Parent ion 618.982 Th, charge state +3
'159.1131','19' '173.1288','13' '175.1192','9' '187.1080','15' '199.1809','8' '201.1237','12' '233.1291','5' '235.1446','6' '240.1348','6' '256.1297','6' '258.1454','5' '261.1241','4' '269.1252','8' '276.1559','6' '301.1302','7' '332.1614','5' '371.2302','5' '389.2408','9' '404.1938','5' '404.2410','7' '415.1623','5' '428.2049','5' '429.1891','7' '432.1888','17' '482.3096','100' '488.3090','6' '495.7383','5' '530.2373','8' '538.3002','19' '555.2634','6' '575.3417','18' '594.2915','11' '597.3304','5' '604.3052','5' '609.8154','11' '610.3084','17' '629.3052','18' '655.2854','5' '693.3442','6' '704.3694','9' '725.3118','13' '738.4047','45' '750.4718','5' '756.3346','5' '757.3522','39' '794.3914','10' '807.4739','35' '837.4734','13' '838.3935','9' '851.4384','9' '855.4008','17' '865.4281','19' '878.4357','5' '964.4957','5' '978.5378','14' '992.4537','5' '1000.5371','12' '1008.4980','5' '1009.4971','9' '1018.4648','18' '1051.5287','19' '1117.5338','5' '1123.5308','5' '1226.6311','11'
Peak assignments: 276.1559 [y2 +EK] | 389.2408 [y3 +L] | 488.3090 [y4 +V] | 575.3417 [y5 +S] | 738.4047 [y6 +Y] | 837.4734 [y7 +V] | 1000.5371 [y8 +Y] | 1226.6311 [y10 +PE] | 878.4357 [y14^2+] | 201.1237 [b2 +VT] | 629.3052 [b5 +YHQ] | 855.4008 [b7 +PE] | 428.2049 [b7^2+] | 1018.4648 [b8 +Y] | 1117.5338 [b9 +V] | 258.1454 [y2-H2O] | 371.2302 [y3-H2O] | 173.1288 [a2] | 429.1891 [internal YHQ] | 530.2373 [internal TYHQ]
Top hit: VTYHQPEYVYSVLEK [0.99]
Modified residues: none
Chemical formula: C87H127N19O26
Explained intensity: 31%
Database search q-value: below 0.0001
Measured neutral mass: 1853.924 Da
Residues whose order the peaks leave open: Y3-Q5, P6-E7, E14-K15
Probable second peptide in the scan: YPGNPLDPPLR, charge 2, m/z 619.83; its peaks: 175.1192 [y1] | 261.1241 [b2] | 432.1888 [b4] | 482.3096 [y4] | 757.3522 [b7] | 807.4739 [y7] | 978.5378 [y9]

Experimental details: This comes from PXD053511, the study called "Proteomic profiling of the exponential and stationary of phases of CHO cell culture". Taxon: Cricetulus griseus. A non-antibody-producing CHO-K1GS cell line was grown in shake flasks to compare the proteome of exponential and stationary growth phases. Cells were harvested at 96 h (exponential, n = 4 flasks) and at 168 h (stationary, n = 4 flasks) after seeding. Conditions of this sample: strain: CHO-K1GS (non-antibody producing); material: cell pellet; medium: CD FortiCHO with 4 mM L-glutamine; treatment: cycloheximide before harvest; dose: 100 µg/ml for 5 min; time: 96 h (exponential phase). The digest was prepared with trypsin. The instrument was Orbitrap Eclipse, and the fragmentation method was HCD.